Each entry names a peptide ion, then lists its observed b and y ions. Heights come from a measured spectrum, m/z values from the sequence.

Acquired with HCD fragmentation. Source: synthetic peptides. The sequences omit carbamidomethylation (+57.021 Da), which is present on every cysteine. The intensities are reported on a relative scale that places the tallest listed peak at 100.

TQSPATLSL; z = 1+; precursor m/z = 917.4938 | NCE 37
132.102 4 <y1>, 219.134 27 <y2>, 230.114 100 <b2>, 317.146 55 <b3>
485.235 5 <b5>, 586.283 4 <b6>, 601.356 18 <y6>

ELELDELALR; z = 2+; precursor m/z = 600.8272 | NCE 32
175.119 15 <y1>, 243.134 28 <b2>, 288.203 12 <y2>, 358.701 1 <y6++>
359.240 29 <y3>, 372.177 11 <b3>, 415.243 1 <y7++>, 472.324 29 <y4>
485.261 1 <b4>, 600.288 1 <b5>, 601.367 48 <y5>, 716.394 100 <y6>
729.330 1 <b6>, 829.478 66 <y7>, 958.520 64 <y8>, 1071.604 2 <y9>

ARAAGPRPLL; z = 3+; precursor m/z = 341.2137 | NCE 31
132.102 45 <y1>, 228.146 12 <b2>, 245.186 2 <y2>, 299.183 11 <b3>
340.701 100 <b7++>, 370.220 8 <b4>, 389.228 45 <b8++>, 427.241 47 <b5>
445.770 16 <b9++>, 498.340 4 <y4>, 524.294 4 <b6>, 595.393 8 <y5>
652.414 3 <y6>, 777.448 5 <b8>

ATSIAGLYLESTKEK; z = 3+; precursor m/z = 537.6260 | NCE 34
147.113 10 <y1>, 173.092 50 <b2>, 260.124 3 <b3>, 276.155 12 <y2>
296.669 2 <y5++>, 361.190 3 <y6++>, 373.208 4 <b4>, 404.250 17 <y3>
417.732 7 <y7++>, 499.264 30 <y8++>, 501.267 1 <b6>, 505.298 18 <y4>
555.806 12 <y9++>, 584.316 38 <y10++>, 592.330 63 <y5>, 619.835 76 <y11++>
676.377 13 <y12++>, 719.893 19 <y13++>, 721.373 100 <y6>, 770.417 1 <y14++>
834.457 97 <y7>, 997.520 91 <y8>, 1110.604 13 <y9>, 1167.626 36 <y10>
1238.663 45 <y11>

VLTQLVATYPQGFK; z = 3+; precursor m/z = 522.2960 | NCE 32
147.113 14 <y1>, 213.160 7 <b2>, 240.134 2 <y4++>, 288.661 26 <y5++>
294.181 2 <y2>, 351.203 12 <y3>, 370.192 2 <y6++>, 442.266 4 <b4>
479.261 8 <y4>, 555.350 5 <b5>, 576.314 100 <y5>, 739.377 15 <y6>
840.425 11 <y7>, 911.462 9 <y8>

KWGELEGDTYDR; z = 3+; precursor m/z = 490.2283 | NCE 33
158.094 5 <b2++>, 175.119 61 <y1>, 251.126 2 <b4++>, 277.632 12 <y4++>
290.146 49 <y2>, 315.182 9 <b2>, 335.146 2 <y5++>, 372.203 6 <b3>
453.209 92 <y3>, 501.246 59 <b4>, 554.257 98 <y4>, 614.330 75 <b5>
669.284 28 <y5>, 726.305 100 <y6>, 743.372 12 <b6>, 800.394 5 <b7>
855.348 12 <y7>, 915.421 10 <b8>, 1016.468 1 <b9>

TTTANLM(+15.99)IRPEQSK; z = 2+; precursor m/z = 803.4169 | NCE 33
147.113 52 <y1>, 203.103 40 <b2>, 234.145 46 <y2>, 588.299 100 <y5>
616.327 33 <y10++>, 651.845 39 <y11++>, 702.369 56 <y12++>, 744.400 82 <y6>
857.484 50 <y7>, 1004.519 99 <y8>, 1018.535 43 <b9>, 1117.603 44 <y9>
1231.646 80 <y10>, 1302.683 51 <y11>, 1403.731 35 <y12>

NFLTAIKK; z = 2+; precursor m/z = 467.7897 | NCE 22
147.113 13 <y1>, 262.119 63 <b2>, 275.208 7 <y2>, 337.234 3 <y6++>
375.203 25 <b3>, 388.292 3 <y3>, 410.768 29 <y7++>, 476.250 5 <b4>
547.287 3 <b5>, 560.377 53 <y5>, 660.372 4 <b6>, 673.461 100 <y6>
788.466 1 <b7>, 820.529 5 <y7>

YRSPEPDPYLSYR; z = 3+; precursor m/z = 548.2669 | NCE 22
175.119 1 <y1>, 252.632 1 <b4++>, 269.653 1 <y4++>, 317.153 6 <b5++>
320.172 1 <b2>, 338.182 2 <y2>, 365.680 4 <b6++>, 399.711 100 <y6++>
407.204 2 <b3>, 423.193 16 <b7++>, 425.214 16 <y3>, 457.224 1 <y7++>
471.719 11 <b8++>, 504.257 1 <b4>, 505.751 33 <y8++>, 538.298 27 <y4>
553.251 9 <b9++>, 609.793 5 <b10++>, 633.299 57 <b5>, 653.309 1 <b11++>
662.314 1 <y11++>, 701.362 10 <y5>, 730.352 1 <b6>, 798.414 42 <y6>
845.379 45 <b7>, 913.441 3 <y7>, 942.432 1 <b8>, 1010.494 4 <y8>
1105.495 3 <b9>

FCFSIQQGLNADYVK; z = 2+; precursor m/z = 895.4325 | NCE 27
147.113 13 <y1>, 246.181 11 <y2>, 308.106 100 <b2>, 409.245 15 <y3>
455.175 25 <b3>, 524.271 15 <y4>, 542.207 25 <b4>, 568.291 3 <y10++>
595.309 14 <y5>, 624.833 3 <y11++>, 655.291 10 <b5>, 709.352 33 <y6>
741.883 10 <y13++>, 783.349 9 <b6>, 821.898 6 <y14++>, 822.436 13 <y7>
879.457 89 <y8>, 911.408 8 <b7>, 968.429 3 <b8>, 1007.516 51 <y9>
1081.514 4 <b9>, 1135.574 88 <y10>, 1195.556 1 <b10>, 1248.658 34 <y11>
1266.594 3 <b11>, 1335.690 58 <y12>, 1381.620 3 <b12>, 1482.759 55 <y13>
1544.684 1 <b13>, 1642.789 1 <y14>

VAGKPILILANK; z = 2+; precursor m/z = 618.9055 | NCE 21
147.113 4 <y1>, 171.113 5 <b2>, 228.134 3 <b3>, 261.156 7 <y2>
332.193 7 <y3>, 356.229 31 <b4>, 441.295 1 <y8++>, 445.277 8 <y4>
453.313 2 <b9++>, 488.831 1 <b10++>, 505.342 3 <y9++>, 533.853 29 <y10++>
558.361 3 <y5>, 566.366 3 <b6>, 569.371 19 <y11++>, 671.445 3 <y6>
679.450 3 <b7>, 784.529 1 <y7>, 792.534 8 <b8>, 881.582 100 <y8>
905.618 6 <b9>, 976.655 6 <b10>, 1066.698 7 <y10>, 1090.698 3 <b11>

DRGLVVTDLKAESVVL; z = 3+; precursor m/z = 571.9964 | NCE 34
132.102 100 <y1>, 231.170 41 <y2>, 272.135 3 <b2>, 428.730 5 <b8++>
442.241 11 <b4>, 541.309 39 <b5>, 549.319 6 <b10++>, 584.838 21 <b11++>
640.378 40 <b6>, 649.359 23 <b12++>, 692.875 17 <b13++>, 741.425 19 <b7>
742.409 17 <b14++>, 856.452 82 <b8>, 969.536 65 <b9>, 1097.631 14 <b10>
1168.668 4 <b11>, 1297.711 4 <b12>

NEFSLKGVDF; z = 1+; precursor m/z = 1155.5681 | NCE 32
244.093 62 <b2>, 391.161 57 <b3>, 478.193 62 <b4>, 565.298 100 <y5>
591.277 21 <b5>, 678.382 19 <y6>, 776.394 64 <b7>, 875.462 24 <b8>
912.483 19 <y8>

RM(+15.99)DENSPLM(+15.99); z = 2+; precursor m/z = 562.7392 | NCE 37
166.053 100 <y1>, 274.610 1 <b4++>, 279.137 18 <y2>, 304.144 3 <b2>
375.148 11 <b6++>, 376.190 31 <y3>, 419.171 6 <b3>, 463.222 3 <y4>
548.213 7 <b4>, 662.256 19 <b5>, 749.288 59 <b6>, 959.425 11 <b8>